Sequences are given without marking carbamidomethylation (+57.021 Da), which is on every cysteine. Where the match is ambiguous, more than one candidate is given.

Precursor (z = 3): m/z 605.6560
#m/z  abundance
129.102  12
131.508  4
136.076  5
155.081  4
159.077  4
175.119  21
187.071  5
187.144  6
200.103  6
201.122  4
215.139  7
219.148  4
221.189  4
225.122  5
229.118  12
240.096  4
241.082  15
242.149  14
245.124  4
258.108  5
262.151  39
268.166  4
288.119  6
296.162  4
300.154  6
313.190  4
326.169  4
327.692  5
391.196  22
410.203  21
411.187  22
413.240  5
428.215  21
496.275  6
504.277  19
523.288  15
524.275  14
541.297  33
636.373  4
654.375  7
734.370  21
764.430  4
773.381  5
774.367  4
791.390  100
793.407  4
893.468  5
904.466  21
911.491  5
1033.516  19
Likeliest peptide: QALDILQELGETLESR
ID confidence: near certain, 99%
Modified residues: none
Elemental formula: C77H131N21O29
Monoisotopic mass: 1813.9422 Da
Mass error: +2.2 ppm
Backbone bonds with an ion: 13 of 15
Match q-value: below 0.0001
From protein: Uncharacterized protein (DPMN_109812, A0A9D4KBR0)
Residues: 237-252
Taxon: Dreissena polymorpha
Stretches of unproven order: Q1-A2, E11-T12
Annotation:
159.077  int GE-CO
175.119  y1
187.071  int GE
187.144  int TL-CO
200.103  b2
201.122  int LD-CO
215.139  int TL
229.118  int LD
240.096  int QE-H2O
242.149  int LQ
245.124  y2-NH3
258.108  int QE
262.151  y2
288.119  int GET
296.162  b3-NH3
300.154  int ALD
313.190  b3
391.196  y3
410.203  b4-H2O
411.187  b4-NH3
413.240  int ALDI
428.215  b4
504.277  y4
523.288  b5-H2O
524.275  b5-NH3
541.297  b5
636.373  b6-H2O
654.375  b6
734.370  y6
764.430  b7-H2O
773.381  y7-H2O
774.367  y7-NH3
791.390  y7
893.468  b8-H2O
904.466  y8
911.491  b8
1033.516  y9

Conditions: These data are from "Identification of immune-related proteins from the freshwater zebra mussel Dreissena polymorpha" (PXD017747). Source species: Dreissena polymorpha. For digestion, trypsin was used. Measurements were performed with Q Exactive HF as the instrument.